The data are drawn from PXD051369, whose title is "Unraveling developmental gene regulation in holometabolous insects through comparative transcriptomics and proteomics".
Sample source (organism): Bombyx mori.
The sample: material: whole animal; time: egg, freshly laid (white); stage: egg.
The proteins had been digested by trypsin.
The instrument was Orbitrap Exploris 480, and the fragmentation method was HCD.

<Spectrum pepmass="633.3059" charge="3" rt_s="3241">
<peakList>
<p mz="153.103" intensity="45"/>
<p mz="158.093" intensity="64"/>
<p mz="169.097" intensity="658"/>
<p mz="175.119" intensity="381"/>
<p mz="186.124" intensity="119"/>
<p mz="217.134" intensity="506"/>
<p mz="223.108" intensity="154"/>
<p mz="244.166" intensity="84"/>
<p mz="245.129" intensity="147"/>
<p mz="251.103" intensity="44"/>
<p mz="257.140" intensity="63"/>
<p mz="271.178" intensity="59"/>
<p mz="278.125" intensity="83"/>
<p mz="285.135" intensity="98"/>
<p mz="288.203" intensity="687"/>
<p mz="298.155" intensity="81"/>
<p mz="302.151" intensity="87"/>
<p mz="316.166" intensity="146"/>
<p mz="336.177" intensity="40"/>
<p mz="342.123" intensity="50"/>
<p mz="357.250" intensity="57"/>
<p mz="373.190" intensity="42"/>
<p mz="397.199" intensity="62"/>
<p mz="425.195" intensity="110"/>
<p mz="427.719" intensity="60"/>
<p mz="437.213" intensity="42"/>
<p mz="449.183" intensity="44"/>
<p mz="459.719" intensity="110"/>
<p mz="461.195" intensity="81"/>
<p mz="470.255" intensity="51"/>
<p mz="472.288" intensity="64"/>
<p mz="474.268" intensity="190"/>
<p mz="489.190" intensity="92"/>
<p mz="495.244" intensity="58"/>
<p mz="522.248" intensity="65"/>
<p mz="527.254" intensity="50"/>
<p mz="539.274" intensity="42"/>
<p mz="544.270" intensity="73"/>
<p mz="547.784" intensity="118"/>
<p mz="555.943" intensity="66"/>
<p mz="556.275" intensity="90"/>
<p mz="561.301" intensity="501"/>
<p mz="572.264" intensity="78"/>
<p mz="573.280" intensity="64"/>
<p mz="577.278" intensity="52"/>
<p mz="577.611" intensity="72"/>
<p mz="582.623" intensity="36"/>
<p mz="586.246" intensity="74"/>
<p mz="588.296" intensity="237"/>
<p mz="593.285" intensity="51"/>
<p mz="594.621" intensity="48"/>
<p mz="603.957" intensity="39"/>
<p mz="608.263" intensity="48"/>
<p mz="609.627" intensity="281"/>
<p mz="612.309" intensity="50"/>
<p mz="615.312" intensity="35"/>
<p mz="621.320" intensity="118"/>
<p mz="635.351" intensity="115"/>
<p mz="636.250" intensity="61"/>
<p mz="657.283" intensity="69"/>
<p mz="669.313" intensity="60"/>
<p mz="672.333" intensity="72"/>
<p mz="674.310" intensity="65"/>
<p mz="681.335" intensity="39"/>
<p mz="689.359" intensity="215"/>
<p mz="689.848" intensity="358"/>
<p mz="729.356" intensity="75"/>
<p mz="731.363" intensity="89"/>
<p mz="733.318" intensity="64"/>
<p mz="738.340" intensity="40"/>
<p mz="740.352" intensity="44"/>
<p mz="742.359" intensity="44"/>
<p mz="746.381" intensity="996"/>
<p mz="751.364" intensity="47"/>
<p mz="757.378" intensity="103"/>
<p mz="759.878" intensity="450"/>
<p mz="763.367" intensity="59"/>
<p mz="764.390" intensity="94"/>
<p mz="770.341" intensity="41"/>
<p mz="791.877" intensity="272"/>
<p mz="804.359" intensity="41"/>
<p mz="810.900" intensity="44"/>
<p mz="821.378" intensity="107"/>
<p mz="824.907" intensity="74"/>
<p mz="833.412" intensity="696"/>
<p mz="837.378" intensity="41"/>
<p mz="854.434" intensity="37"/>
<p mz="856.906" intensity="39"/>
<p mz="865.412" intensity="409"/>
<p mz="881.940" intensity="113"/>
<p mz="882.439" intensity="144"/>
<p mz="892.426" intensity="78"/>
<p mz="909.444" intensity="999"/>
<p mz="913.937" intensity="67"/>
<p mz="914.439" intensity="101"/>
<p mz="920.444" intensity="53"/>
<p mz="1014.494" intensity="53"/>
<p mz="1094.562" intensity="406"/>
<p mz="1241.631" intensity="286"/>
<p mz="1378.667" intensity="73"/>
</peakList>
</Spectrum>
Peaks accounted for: 158.093 y1-NH3; 169.097 b2; 175.119 y1; 217.134 internal PF-CO; 245.129 internal PF; 257.140 internal HF-CO; 271.178 y2-NH3; 285.135 internal HF; 288.203 y2; 298.155 b3-H2O; 302.151 internal PFG; 316.166 b3; 336.177 y6-H2O^2+; 342.123 internal GM[+15.9949]H; 373.190 b4; 449.183 internal PFGM[+15.9949]; 470.255 internal HFK[+57.0215]; 474.268 y4; 489.190 internal FGM[+15.9949]H; 539.274 y9-NH3^2+; 544.270 y5-NH3; 547.784 y9^2+; 561.301 y5; 577.278 y14^3+; 577.611 y14^3+ isotope; 586.246 internal PFGM[+15.9949]H; 593.285 b6-CH4SO; 609.627 y15^3+; 612.309 y10-H2O^2+; 621.320 y10^2+; 657.283 b6; 669.313 b11^2+; 672.333 y6-NH3; 681.335 y11-NH3^2+; 689.359 y6; 689.848 y11^2+; 729.356 y7-NH3; 731.363 y12-CH4SO^2+; 733.318 internal PFGM[+15.9949]HF; 740.352 b7-CH4SO; 746.381 y7; 759.878 y13-CH4SO^2+; 763.367 y12^2+; 791.877 y13^2+; 804.359 b7; 833.412 y14-CH4SO^2+; 856.906 y14-NH3^2+; 865.412 y14^2+; 881.940 y15-CH4SO^2+; 882.439 y15-CH4SO^2+ isotope; 892.426 y8-NH3; 909.444 y8; 913.937 y15^2+; 914.439 y15^2+ isotope; 1094.562 y9; 1241.631 y10
Proposed peptide: APFGM[+15.9949]HFK[+57.0215]YGQSGEIR
Confidence: highly likely
Not ruled out: none
Modifications: oxidation on M5 and carbamidomethylation on K8
Intensity explained: 78%
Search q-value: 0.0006
Precursor neutral mass: 1896.896 Da